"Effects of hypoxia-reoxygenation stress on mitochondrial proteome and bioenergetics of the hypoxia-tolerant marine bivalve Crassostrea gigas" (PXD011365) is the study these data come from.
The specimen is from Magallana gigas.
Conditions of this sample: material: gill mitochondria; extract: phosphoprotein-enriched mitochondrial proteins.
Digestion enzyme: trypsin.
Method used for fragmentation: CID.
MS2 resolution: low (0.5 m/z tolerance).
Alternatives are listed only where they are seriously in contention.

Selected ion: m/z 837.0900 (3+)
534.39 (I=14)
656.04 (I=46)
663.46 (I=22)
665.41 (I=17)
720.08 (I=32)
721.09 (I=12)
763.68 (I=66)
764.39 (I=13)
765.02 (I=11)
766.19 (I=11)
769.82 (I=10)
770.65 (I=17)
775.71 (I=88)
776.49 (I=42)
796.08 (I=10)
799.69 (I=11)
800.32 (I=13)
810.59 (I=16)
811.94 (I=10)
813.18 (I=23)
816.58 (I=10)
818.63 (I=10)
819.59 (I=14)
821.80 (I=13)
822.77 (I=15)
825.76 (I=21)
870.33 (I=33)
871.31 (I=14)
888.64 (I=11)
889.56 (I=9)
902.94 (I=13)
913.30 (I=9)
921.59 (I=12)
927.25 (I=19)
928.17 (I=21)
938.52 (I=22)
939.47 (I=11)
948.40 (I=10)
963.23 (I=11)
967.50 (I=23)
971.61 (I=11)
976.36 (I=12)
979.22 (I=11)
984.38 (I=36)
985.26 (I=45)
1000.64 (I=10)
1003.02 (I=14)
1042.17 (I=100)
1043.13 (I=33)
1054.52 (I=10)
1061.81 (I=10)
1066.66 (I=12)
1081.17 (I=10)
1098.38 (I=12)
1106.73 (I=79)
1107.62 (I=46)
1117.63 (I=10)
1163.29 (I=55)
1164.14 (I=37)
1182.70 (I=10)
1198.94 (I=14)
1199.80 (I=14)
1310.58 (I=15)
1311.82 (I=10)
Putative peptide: LALEDNDNVSKPFQC[Carbamidomethyl]LMFLVR
P(correct): 99%
Other candidates: none
Mods: carbamidomethylation on C15
Molecular formula: C111H177N29O33S2
Calculated monoisotopic mass: 2508.2505 Da
Share of listed intensity explained: 49%
Backbone bonds with an ion: 13 of 20
Measured neutral mass: 2508.248 Da
Order not shown by the fragments: D5-D7, P12-F13, C15-L16, F18-R21
Peak assignments: y17++ = 1042.17; y19+++ = 775.71; y18++ = 1106.73; y12++ = 763.68; y19++ = 1163.29; y10++ = 656.04; b9 or y16++ = 984.38; y14++ = 870.33; y11++ = 720.08; y13++ = 813.18; b9-NH3 = 967.50; y7 = 938.52; y5 = 665.41; y10 = 1310.58; y4 = 534.39; y20++ = 1198.94; y8 = 1066.66; y7 isotope = 939.47